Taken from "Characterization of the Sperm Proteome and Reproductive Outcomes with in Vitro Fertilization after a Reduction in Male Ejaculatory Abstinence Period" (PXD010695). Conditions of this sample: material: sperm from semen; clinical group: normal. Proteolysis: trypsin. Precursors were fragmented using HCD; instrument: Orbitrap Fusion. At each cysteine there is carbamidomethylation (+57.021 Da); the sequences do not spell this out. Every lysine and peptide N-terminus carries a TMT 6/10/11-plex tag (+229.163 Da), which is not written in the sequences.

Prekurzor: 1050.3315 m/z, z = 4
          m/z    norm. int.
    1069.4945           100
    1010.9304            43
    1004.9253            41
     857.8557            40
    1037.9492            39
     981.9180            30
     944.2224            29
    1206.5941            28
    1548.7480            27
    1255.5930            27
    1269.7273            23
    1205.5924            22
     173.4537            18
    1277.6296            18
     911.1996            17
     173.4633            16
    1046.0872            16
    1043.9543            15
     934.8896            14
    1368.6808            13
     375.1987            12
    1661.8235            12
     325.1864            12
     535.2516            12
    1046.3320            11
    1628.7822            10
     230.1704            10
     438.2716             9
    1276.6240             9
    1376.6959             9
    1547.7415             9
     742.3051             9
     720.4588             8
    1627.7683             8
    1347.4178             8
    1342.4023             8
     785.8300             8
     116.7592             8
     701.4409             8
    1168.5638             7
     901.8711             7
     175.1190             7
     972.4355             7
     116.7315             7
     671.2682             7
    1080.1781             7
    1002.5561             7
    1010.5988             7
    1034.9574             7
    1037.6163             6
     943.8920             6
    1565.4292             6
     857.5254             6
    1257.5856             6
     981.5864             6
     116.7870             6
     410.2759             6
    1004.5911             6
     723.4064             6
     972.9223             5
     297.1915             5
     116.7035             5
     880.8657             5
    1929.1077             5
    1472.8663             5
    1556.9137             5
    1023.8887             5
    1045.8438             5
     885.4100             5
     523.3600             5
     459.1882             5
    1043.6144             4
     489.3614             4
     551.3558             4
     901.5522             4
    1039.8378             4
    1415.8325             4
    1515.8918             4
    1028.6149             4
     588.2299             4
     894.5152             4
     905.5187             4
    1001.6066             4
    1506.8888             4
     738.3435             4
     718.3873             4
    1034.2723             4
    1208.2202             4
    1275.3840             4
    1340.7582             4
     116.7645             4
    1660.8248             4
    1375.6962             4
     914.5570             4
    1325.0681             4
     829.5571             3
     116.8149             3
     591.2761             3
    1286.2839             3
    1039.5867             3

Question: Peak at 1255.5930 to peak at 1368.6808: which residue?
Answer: Gap 113.0878: leucine or isoleucine (L/I), residue mass 113.0841.

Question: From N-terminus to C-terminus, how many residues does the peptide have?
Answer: The peptide is 29 residues long.

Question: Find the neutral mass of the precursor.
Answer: Take the m/z, subtract 1.00728, multiply what remains by 4, and you get 4197.297 Da.

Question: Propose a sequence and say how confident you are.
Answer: LKETAENSLKKPVTDCVISVPSFFTDAER (0.99)

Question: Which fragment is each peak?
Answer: 175.1190 = y1 | 230.1704 = intact tag | 375.1987 = y3 | 535.2516 = y9^2+ | 591.2761 = y5 | 720.4588 = b11^3+ | 738.3435 = y6 | 785.8300 = b13^3+ | 829.5571 = b3 | 857.8557 = b15^3+ | 885.4100 = y7 | 901.5522 = b10^2+ | 911.1996 = b16^3+ | 944.2224 = b17^3+ | 972.4355 = y8 | 981.9180 = b18^3+ | 1010.9304 = b19^3+ | 1043.9543 = b20^3+ | 1045.8438 = precursor-H2O^4+ | 1046.0872 = precursor-NH3^4+ | 1046.3320 = precursor-NH3^4+ isotope | 1069.4945 = y9 | 1080.1781 = b11^2+ | 1168.5638 = y10 | 1255.5930 = y11 | 1275.3840 = b26^3+ | 1286.2839 = b15^2+ | 1368.6808 = y12 | 1415.8325 = b17^2+ | 1506.8888 = b19-H2O^2+ | 1515.8918 = b19^2+ | 1556.9137 = b20-NH3^2+ | 1565.4292 = b20^2+ | 1627.7683 = y14 | 1628.7822 = y14 isotope

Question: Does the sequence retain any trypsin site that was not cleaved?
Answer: Cleavage did not occur after K2 and K10; the total is 2.